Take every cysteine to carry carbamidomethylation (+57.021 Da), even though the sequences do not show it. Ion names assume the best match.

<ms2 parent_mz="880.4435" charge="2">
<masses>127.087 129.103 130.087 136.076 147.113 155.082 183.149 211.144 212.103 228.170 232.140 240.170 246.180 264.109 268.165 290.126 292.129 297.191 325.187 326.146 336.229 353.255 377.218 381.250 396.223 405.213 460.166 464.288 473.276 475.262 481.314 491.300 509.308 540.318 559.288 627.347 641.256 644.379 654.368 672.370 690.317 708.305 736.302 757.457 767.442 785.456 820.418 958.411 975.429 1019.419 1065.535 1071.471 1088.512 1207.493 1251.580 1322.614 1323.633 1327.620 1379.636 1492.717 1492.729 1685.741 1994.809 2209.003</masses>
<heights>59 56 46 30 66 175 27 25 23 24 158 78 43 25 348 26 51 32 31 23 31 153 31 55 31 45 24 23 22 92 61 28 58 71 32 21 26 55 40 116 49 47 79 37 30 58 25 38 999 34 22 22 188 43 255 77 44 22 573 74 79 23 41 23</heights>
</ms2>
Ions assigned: y8 = 975.429; y12 = 1379.636; b3 = 268.165; y10 = 1251.580; y9 = 1088.512; b2 = 155.082; y2 = 232.140; a4 = 353.255; b7 = 672.370; y4 = 475.262; a3 = 240.170; y11 = 1322.614; y13 = 1492.717; a6 = 481.314; a2 = 127.087; b8 = 785.456; b6 = 509.308; b4 = 381.250; a7 = 644.379; internal GAY = 292.129; y12²⁺ = 690.317; internal IGAY = 405.213; y8-NH3 = 958.411; a8 = 757.457; b8-H2O = 767.442; imm(Y) = 136.076; b6-H2O = 491.300; internal PL-CO = 183.149; internal PL = 211.144
First choice: GPLIGAYIPQCDKDGR
ID confidence: 99%
PTMs: only the fixed ones | Theoretical neutral mass: 1758.8723 Da | Precursor mass error: +0.1 ppm | Matched intensity: 76% | Bond coverage: 9 of 15 | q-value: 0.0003 | Organism: Nematostella vectensis | Stretches of unproven order: G1-P2, P9-D12, K13-D14, G15-R16

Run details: The origin of the sample is Nematostella vectensis. Digestion protease: trypsin. The instrument was Q Exactive. The software merged each recognised isotope cluster into one peak at charge 1.